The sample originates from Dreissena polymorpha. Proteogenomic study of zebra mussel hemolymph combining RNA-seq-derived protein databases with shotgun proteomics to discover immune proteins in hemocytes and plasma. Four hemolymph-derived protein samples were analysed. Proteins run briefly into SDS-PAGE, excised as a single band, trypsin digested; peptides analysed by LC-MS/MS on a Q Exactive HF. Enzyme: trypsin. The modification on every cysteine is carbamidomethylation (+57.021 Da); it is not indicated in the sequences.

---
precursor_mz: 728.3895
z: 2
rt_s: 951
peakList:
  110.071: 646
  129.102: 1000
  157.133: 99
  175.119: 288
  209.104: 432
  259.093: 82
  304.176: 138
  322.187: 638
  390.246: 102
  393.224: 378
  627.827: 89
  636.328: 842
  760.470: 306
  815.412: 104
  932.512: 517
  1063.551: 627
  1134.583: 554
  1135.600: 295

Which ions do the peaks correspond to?
175.119 y1 +R
390.246 y3 +SK
760.470 y6 +KIE
932.512 y8 +GD
1063.551 y9 +M
1134.583 y10 +A
636.328 y11²⁺ +H
322.187 b3 +AIH
393.224 b4 +A
304.176 b3-H2O
157.133 a2
209.104 int. HA
110.071 imm H

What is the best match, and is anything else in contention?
{"AIHAMGDKIESKR": "99%"}

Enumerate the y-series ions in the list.
y1, y3, y6, y8, y9, y10 and y11.

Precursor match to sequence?
The theoretical value, m/z 728.3905, yields a relative error of -1.3 ppm.